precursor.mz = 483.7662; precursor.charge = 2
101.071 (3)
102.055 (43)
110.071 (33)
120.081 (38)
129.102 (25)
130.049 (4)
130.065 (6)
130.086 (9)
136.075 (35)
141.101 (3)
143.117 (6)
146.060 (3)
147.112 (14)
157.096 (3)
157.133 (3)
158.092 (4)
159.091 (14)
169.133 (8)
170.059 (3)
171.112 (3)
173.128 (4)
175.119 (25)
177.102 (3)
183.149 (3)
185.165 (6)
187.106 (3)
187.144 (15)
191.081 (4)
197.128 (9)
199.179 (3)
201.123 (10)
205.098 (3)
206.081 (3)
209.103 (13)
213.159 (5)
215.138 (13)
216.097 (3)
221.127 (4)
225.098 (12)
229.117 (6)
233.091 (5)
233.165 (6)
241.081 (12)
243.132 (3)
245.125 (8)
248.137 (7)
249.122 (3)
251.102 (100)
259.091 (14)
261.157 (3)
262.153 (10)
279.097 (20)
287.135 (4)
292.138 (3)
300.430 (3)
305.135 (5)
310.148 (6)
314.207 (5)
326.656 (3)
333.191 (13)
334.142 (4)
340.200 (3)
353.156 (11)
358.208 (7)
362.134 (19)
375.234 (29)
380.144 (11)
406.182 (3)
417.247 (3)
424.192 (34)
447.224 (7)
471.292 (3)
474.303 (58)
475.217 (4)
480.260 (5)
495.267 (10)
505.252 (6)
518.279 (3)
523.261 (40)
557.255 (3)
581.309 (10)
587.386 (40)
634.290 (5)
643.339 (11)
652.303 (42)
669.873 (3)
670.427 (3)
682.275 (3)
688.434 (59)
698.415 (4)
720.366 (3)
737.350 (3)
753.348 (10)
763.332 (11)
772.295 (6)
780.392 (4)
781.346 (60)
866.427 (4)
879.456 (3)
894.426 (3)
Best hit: DYTLVLSR (confidence 99%)
Chemical formula: C43H71N11O14 | Error: -0.4 ppm | Matched intensity: 37% | Bonds covered: 6 of 7 | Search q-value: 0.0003 | Observed mass: 965.518 Da
Matched peaks: imm. Y at 136.075; y1-NH3 at 158.092; y1 at 175.119; y2-NH3 at 245.125; a2 at 251.102; y2 at 262.153; b2 at 279.097; int TLV at 314.207; y3-NH3 at 358.208; b3-H2O at 362.134; y3 at 375.234; b3 at 380.144; y7-H2O 2+ at 417.247; y4 at 474.303; b4-H2O at 475.217; y5 at 587.386; y6-H2O at 670.427; y6 at 688.434
Looks chimeric with: AHTMTDDVTFWK/3 at m/z 484.56, with y1 at 147.112; b2 at 209.103; b3 at 310.148; y2 at 333.191; y3 at 480.260; y4 at 581.309; b7 at 772.295

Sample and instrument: The proteins had been digested by trypsin. MS instrument: Q Exactive HF.